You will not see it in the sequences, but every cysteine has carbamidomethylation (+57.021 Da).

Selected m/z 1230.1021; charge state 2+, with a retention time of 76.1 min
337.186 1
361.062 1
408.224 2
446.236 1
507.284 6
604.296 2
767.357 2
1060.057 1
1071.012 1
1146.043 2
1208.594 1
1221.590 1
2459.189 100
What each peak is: 446.236: y4, 604.296: y6, 767.357: y7, 1146.043: y22²⁺, 337.186: b4, 408.224: b5, 507.284: b6, 1221.590: precursor-NH3²⁺, 2459.189: precursor
Likeliest peptide: APPAAVPLDLDM[+15.9949]SSPLTYGTPSSR - probable
Modified residues: oxidation on M12
Calculated mass: 2458.2050 Da
Mass error: -6.2 ppm
Intensity explained: 96%
Backbone bonds with an ion: 7 of 23
Organism: Bos taurus
Residues the ladder does not order: A1-P2, P3-A4, P7-T17, G19-T20, P21-R24

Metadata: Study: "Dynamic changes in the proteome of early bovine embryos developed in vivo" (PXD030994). The specimen is from Bos taurus. The sample: strain: Holstein (donor dams); material: pooled embryos; setting: developed in vivo; time: blastocyst. Proteolysis: trypsin. Note that the instrument was timsTOF Pro.